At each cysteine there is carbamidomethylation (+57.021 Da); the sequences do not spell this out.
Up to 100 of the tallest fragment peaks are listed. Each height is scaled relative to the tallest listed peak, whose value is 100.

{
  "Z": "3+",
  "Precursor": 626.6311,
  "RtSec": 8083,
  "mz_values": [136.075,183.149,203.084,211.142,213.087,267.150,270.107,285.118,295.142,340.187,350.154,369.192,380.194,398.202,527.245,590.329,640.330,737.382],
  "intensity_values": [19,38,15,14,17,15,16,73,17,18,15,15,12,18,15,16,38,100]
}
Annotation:
  285.118 y2
  398.202 y3
  527.245 y4
  640.330 y5
  737.382 y6
  369.192 y6^2
  203.084 b2
  350.154 b3
  380.194 y3-H2O
  183.149 internal LP-CO
  211.142 internal LP
  213.087 internal DP
  267.150 internal FF-CO
  270.107 internal PDG
  295.142 internal FF
  340.187 internal PLE
  590.329 internal PLELH
Best candidate: MAFFFDPDGLPLELHE [90%]
PTMs: none
Chemical formula: C89H124N18O25S
Theoretical neutral mass: 1876.8706 Da
Precursor error: +0.5 ppm
Share of listed intensity explained: 96%
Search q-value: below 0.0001
Observed mass: 1876.871 Da

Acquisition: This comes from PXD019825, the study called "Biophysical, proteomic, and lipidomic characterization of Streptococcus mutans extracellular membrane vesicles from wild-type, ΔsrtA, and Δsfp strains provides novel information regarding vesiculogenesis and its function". Taxonomy: Streptococcus mutans serotype C. Conditions of this sample: material: cytoplasmic membrane; medium: Terleckyj defined medium; genotype: srtA deletion. Proteins were cut into peptides with trypsin. The mass spectrometer was Q Exactive HF.